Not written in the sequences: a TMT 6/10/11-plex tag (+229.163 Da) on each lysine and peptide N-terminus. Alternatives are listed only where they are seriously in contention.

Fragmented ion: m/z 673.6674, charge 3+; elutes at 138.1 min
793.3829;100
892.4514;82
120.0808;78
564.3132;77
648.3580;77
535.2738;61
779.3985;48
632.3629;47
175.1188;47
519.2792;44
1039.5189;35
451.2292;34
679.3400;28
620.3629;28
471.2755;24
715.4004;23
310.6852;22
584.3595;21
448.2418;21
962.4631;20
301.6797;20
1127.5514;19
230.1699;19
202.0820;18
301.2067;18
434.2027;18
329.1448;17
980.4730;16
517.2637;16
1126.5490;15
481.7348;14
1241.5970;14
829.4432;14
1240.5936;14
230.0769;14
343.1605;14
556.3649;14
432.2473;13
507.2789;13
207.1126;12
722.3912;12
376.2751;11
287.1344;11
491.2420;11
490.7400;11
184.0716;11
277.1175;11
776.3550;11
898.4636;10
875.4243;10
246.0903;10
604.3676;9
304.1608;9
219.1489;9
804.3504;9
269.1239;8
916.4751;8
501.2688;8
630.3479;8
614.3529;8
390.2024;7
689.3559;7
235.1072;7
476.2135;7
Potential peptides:
  AMSIM[Oxidation]NSFVNDIFER (prob. 60%)
  AM[Oxidation]SIMNSFVNDIFER (prob. 40%)
From protein: Histone H2B (His2B, P02283); Position in protein: 56-70; Measured neutral mass: 2017.980 Da
Matched peaks, assuming the first: 120.08 -> Imm-F, 175.12 -> y_1, 184.07 -> internal-NS-H2O, 202.08 -> internal-NS, 207.11 -> internal-SF-CO, 230.08 -> internal-ND, 230.17 -> cleaved tag, 235.11 -> internal-SF, 277.12 -> internal-FE, 287.13 -> y_2-NH3, 301.21 -> b_1, 304.16 -> y_2, 329.14 -> internal-VND, 343.16 -> internal-NDI, 390.20 -> internal-IFE, 432.25 -> b_2, 434.20 -> y_3-NH3, 451.23 -> y_3, 476.21 -> internal-FVND, 501.27 -> b_3-H2O, 519.28 -> b_3, 564.31 -> y_4, 604.37 -> a_4, 614.35 -> b_4-H2O, 632.36 -> b_4, 679.34 -> y_5, 715.40 -> b_5-CH4SO, 776.36 -> y_6-NH3, 779.40 -> b_5, 793.38 -> y_6, 829.44 -> b_6-CH4SO, 875.42 -> b_6-H2O, 892.45 -> y_7, 916.48 -> b_7-CH4SO, 962.46 -> b_7-H2O, 980.47 -> b_7, 1039.52 -> y_8, 1126.55 -> y_9, 1127.55 -> b_8, 1240.59 -> y_10, 1241.60 -> y_10 isotope

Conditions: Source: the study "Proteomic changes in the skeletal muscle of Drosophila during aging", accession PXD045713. The sample was taken from Drosophila melanogaster. Sample conditions: run type: fraction series; strain: w1118; material: thorax (skeletal muscle), male; mixed conditions: age 1 week and 8 weeks; fraction: 12. The enzyme used for digestion was trypsin. The peptide ions were fragmented by HCD; the mass spectrometer was Orbitrap Fusion.